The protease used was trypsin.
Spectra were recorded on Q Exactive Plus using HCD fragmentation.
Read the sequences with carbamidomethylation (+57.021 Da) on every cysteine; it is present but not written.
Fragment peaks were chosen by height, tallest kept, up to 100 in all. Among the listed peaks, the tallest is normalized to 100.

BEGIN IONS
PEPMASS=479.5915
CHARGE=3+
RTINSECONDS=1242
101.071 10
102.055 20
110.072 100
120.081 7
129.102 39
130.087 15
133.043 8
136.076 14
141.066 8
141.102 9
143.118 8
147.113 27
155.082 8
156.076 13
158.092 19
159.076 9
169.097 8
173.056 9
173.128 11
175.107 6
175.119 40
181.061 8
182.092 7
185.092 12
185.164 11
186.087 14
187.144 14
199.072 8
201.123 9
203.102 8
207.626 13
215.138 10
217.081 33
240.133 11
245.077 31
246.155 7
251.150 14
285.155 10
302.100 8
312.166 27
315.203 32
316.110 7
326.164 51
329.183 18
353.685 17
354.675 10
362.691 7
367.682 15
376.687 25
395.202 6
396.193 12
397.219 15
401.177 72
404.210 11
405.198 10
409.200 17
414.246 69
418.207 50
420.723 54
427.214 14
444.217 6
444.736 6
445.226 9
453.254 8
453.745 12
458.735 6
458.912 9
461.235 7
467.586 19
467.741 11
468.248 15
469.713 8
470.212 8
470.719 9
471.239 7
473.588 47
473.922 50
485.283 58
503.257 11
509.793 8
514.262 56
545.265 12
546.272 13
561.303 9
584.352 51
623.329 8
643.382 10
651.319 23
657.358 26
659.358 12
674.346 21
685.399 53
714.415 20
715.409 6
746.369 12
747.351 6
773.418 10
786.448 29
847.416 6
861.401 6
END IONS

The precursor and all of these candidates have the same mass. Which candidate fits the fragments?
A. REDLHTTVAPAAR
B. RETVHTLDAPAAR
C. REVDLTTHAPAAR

The answer is A.

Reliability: firm
Ions assigned:
175.119 → y1
246.155 → y2
414.246 → y4
207.626 → y4(2+)
485.283 → y5
584.352 → y6
685.399 → y7
786.448 → y8
401.177 → b3
514.262 → b4
651.319 → b5
326.164 → b5(2+)
376.687 → b6(2+)
427.214 → b7(2+)
158.092 → y1-NH3
397.219 → y4-NH3
453.254 → y9-H2O(2+)
453.745 → y9-NH3(2+)
509.793 → y10-H2O(2+)
367.682 → b6-H2O(2+)
418.207 → b7-H2O(2+)
467.741 → b8-H2O(2+)
503.257 → b9-H2O(2+)
623.329 → a5
473.588 → prec-H2O(3+)
141.102 → int. AP-CO
169.097 → int. AP
173.128 → int. TV-CO
175.107 → int. TT-CO
185.092 → int. TT-H2O
201.123 → int. TV
203.102 → int. TT
217.081 → int. ED-CO
240.133 → int. APA
245.077 → int. ED
251.150 → int. LH
102.055 → immonium E
110.072 → immonium H
473.922 → prec-H2O(3+) M+1